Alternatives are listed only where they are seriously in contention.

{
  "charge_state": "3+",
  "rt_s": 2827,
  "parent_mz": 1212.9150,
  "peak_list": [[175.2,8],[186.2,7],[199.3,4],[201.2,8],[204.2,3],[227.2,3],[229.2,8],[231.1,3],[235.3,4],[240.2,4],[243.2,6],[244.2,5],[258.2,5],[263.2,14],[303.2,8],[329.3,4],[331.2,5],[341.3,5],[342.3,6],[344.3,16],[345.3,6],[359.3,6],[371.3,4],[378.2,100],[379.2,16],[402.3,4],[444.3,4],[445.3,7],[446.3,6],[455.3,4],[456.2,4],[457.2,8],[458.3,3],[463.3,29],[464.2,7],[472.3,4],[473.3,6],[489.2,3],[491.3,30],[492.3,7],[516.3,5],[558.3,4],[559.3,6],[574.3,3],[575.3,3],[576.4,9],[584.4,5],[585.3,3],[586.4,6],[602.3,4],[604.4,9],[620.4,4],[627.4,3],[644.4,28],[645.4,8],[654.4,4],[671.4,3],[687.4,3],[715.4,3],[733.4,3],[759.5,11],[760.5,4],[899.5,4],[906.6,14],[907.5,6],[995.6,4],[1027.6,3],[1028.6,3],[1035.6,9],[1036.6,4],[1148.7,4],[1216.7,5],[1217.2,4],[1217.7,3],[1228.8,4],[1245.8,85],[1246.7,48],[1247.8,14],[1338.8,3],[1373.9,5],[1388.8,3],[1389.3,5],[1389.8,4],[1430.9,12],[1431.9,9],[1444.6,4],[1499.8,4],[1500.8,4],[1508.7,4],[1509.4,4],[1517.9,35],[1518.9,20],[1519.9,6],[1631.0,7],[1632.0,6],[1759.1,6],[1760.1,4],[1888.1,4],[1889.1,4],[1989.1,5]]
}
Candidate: FDDLIEQTNESENLTEQISGKPLEFDQNVQR (0.99)
Elemental formula: C155H242N42O59
Calculated monoisotopic mass: 3635.7227 Da
Intensity explained: 70%
Neutral mass: 3635.723 Da
Stretches of unproven order: F1-D2, T8-E10, S11-L14
Assigned peaks:
175.2: y1
235.3: a2
263.2: b2
303.2: y2
378.2: b3
379.2: b3 isotope
402.3: y3
463.3: a4
473.3: b4-H2O
491.3: b4
492.3: b4 isotope
516.3: y4
576.4: a5
586.4: b5-H2O
604.4: b5
627.4: y5-NH3
644.4: y5
645.4: y5 isotope
733.4: b6
759.5: y6
760.5: y6 isotope
906.6: y7
907.5: y7 isotope
1035.6: y8
1036.6: y8 isotope
1148.7: y9
1216.7: y21 2+
1228.8: y10-NH3
1245.8: y10
1246.7: y10 isotope
1373.9: y11
1388.8: y24 2+
1430.9: y12
1431.9: y12 isotope
1499.8: y13-H2O
1500.8: y13-NH3
1517.9: y13
1518.9: y13 isotope
1631.0: y14
1632.0: y14 isotope
1759.1: y15
1760.1: y15 isotope
1888.1: y16
1889.1: y16 isotope
1989.1: y17

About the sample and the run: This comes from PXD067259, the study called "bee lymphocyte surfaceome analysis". The biological source of the sample is Apis mellifera. Sample conditions: material: hemocytes; extract: cell-surface tryptic shaving peptides. The enzyme used for digestion was trypsin. Fragmentation was carried out by HCD, with Orbitrap Exploris 240 as the instrument. Fragment tolerance: 0.5 m/z.